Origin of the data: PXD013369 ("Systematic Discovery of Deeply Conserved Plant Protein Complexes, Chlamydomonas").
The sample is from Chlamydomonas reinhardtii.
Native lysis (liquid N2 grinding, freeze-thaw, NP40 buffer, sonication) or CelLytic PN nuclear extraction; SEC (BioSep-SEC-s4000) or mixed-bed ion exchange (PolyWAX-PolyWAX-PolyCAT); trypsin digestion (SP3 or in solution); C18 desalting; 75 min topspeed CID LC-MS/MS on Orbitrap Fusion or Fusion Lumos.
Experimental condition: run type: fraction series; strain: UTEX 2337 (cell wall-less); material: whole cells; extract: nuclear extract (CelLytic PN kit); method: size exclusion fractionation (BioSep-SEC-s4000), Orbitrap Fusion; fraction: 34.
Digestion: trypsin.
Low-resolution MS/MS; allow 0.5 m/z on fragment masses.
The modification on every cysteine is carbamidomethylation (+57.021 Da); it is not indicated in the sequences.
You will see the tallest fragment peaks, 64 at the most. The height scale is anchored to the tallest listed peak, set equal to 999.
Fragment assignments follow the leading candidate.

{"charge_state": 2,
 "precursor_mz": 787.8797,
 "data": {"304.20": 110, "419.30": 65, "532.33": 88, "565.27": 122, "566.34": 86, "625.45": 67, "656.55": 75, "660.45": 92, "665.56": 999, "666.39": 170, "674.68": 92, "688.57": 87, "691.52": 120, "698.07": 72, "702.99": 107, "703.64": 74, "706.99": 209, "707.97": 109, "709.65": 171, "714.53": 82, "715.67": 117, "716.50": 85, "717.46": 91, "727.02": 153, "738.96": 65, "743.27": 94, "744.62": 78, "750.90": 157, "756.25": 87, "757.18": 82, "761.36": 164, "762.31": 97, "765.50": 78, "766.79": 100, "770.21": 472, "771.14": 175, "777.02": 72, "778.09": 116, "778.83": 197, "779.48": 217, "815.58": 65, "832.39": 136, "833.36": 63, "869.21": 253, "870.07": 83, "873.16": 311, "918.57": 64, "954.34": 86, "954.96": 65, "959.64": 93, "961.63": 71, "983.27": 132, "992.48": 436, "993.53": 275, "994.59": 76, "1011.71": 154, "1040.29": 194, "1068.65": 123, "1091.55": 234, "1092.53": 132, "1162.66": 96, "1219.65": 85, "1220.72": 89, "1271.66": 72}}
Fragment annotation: y2 = 304.20, y3 = 419.30, y4 = 532.33, y5 = 660.45, y6 = 761.36, y7 = 832.39, y8 = 992.48, y9 = 1091.55, y10 = 1162.66, y11 = 1219.65, y12++ = 674.68, y13++ = 702.99, b8 = 743.27, b13 = 1271.66, y7-NH3 = 815.58, y12-H2O++ = 665.56, b7-H2O = 565.27, parent-H2O++ = 778.83, y6 isotope = 762.31, y7 isotope = 833.36, y8 isotope = 993.53, y9 isotope = 1092.53
Best match: LGGQGAVCATQLDER (99%)
Formula: C63H107N21O24S
Precursor mass error: -4.4 ppm
Cleavages seen: 12 of 14
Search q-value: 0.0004
From protein: tRNA (adenine(58)-N(1))-methyltransferase non-catalytic subunit TRM6 (CHLRE_12g543100v5, A0A2K3D6S5)
Position in protein: 213-227
Species: Chlamydomonas reinhardtii
Measured neutral mass: 1573.745 Da
Order not fixed by the main ion series: L1-G2, E14-R15